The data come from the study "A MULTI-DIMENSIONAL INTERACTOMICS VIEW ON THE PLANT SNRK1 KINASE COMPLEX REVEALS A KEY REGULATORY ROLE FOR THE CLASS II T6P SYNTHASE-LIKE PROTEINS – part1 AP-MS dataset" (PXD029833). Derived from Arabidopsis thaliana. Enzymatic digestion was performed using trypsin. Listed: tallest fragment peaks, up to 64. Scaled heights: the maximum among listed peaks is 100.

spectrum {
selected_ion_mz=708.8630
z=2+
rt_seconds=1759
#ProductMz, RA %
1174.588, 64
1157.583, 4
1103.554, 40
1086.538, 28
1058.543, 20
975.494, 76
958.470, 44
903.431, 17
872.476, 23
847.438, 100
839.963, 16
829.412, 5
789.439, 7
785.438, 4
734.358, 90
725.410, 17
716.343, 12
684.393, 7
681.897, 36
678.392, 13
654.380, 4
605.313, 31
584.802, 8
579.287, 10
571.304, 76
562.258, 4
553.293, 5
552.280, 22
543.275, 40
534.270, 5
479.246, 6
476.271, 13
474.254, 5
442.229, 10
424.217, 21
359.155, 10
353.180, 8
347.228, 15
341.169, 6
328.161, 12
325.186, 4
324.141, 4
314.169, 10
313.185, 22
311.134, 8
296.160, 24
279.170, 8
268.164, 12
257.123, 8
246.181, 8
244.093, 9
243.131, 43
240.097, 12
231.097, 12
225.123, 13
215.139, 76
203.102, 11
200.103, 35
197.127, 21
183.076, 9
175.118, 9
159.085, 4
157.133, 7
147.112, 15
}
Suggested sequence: ELAQQIEEETVK (confident, 99%)
Formula: C60H101N15O24 | Mass error: -2.1 ppm | Order not shown by the fragments: E1-L2
Annotation: y1 = 147.11; internal AQ = 200.10; internal ET-28 = 203.10; a2 = 215.14; b2-18 = 225.12; internal ET = 231.10; b2 = 243.13; y2 = 246.18; internal QQ = 257.12; b3-18 = 296.16; internal LAQ = 313.19; b3 = 314.17; internal AQQ = 328.16; y3 = 347.23; y7^2 = 424.22; b4 = 442.23; y4 = 476.27; y8-18^2 = 479.25; y9-18^2 = 543.28; y9^2 = 552.28; y10-17^2 = 579.29; y5 = 605.31; y6-18 = 716.34; y6 = 734.36; y7 = 847.44; y8-17 = 958.47; y8 = 975.49; y9-17 = 1086.54; y9 = 1103.55; y10 = 1174.59